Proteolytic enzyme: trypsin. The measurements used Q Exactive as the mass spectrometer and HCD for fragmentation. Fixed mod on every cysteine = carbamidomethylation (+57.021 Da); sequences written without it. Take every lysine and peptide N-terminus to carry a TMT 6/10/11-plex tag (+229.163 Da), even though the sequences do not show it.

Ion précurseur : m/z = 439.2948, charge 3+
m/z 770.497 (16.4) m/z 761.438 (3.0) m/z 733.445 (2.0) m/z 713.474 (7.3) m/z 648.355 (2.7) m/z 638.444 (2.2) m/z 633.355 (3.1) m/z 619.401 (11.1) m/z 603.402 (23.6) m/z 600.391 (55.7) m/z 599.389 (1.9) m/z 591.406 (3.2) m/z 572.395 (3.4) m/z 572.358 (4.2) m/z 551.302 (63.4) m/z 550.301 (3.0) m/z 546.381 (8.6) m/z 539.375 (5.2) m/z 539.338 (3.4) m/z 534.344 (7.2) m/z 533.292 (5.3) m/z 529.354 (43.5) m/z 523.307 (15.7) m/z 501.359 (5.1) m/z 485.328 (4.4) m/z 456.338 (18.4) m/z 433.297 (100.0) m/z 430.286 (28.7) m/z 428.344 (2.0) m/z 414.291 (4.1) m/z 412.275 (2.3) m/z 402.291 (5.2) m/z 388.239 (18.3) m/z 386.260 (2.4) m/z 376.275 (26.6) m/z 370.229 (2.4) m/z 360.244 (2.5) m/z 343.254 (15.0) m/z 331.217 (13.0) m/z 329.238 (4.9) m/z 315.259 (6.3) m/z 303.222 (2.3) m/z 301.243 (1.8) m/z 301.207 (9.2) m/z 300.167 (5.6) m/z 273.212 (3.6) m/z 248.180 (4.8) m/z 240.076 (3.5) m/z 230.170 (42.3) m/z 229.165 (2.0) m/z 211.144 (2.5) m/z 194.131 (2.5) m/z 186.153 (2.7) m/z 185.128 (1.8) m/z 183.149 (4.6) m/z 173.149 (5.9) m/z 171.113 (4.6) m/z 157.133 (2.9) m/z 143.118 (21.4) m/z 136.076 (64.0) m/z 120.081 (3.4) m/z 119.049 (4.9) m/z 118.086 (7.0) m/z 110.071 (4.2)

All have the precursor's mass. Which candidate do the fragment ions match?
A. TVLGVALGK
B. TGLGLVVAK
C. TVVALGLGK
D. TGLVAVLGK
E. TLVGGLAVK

C. How many b and y ions does each candidate match? 7 for A, 5 for B, 10 for C, 7 for D and 5 for E.

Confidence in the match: 99%
Annotation: 143.118 (internal VA-CO), 157.133 (internal AL-CO), 171.113 (internal VA), 185.128 (internal AL), 230.170 (tag ion), 303.222 (a(1)), 331.217 (b(1)), 376.275 (y(1)), 402.291 (a(2)), 412.275 (b(2)-H2O), 430.286 (b(2)), 433.297 (y(2)), 501.359 (a(3)), 529.354 (b(3)), 546.381 (y(3)), 572.395 (a(4)), 600.391 (b(4)), 603.402 (y(4)), 713.474 (b(5)), 770.497 (b(6))